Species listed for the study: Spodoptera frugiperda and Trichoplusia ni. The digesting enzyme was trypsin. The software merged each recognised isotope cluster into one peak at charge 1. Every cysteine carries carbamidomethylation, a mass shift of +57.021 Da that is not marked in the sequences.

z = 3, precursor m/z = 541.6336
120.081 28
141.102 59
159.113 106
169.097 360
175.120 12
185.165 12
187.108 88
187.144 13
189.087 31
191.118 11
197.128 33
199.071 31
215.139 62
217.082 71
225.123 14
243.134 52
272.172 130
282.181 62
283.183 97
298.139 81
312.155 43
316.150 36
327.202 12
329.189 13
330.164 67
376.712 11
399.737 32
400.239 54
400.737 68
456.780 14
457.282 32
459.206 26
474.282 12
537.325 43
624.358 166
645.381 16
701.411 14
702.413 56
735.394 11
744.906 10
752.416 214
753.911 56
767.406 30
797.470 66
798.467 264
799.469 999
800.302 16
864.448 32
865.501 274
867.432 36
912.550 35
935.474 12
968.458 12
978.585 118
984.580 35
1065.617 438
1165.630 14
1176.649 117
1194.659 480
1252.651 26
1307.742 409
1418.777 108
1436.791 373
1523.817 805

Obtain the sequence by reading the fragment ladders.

The precursor at m/z 541.6336, charge 3+, has a neutral mass of 1621.879 Da.

With water plus a proton (19.018) as the starting point, the y ladder from the C-terminus reads:
y1 175.120: +156.102 = R
y2 272.172: +97.052 = P
y4 537.325: +265.153 = a mass that would fit H + K
y5 624.358: +87.033 = S
y6 752.416: +128.058 = Q
y7 865.501: +113.085 = L/I
y8 978.585: +113.084 = L/I
y9 1065.617: +87.032 = S
y10 1194.659: +129.042 = E
y11 1307.742: +113.083 = L/I
y12 1436.791: +129.049 = E
y13 1523.817: +87.026 = S
Last y ion to MH+: 99.07 = V

Take a proton (1.007) as the start and read the b series from the N-terminus:
b2 187.108: +186.101 = a mass that would fit S + V
b3 316.150: +129.042 = E

Combined: VSELESLLQS[265.153 Da]PR. These steps give only the mass of each gap. Mass does not tell L from I, so L stands for either.

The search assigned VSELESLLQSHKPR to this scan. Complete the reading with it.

The gap of 265.153 is HK, calculated 265.154.
Calculated mass 1621.879 Da; observed 1621.879 Da.

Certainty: 99%
Labelled peaks: y1+ 175.12, y2+ 272.17, y4+ 537.33, y5+ 624.36, y6+ 752.42, y6++ 376.71, y7+ 865.50, y8+ 978.59, y9+ 1065.62, y10+ 1194.66, y11+ 1307.74, y12+ 1436.79, y13+ 1523.82, b2+ 187.11, b3+ 316.15, y6-NH3+ 735.39, y10-H2O+ 1176.65, y12-H2O+ 1418.78, b2-H2O+ 169.10, b3-H2O+ 298.14, a2+ 159.11, SE-CO internal 189.09, SE-H2O internal 199.07, EL-CO internal 215.14, SE internal 217.08, EL-H2O internal 225.12, EL internal 243.13, SEL-H2O internal 312.16, SEL internal 330.16, SELE internal 459.21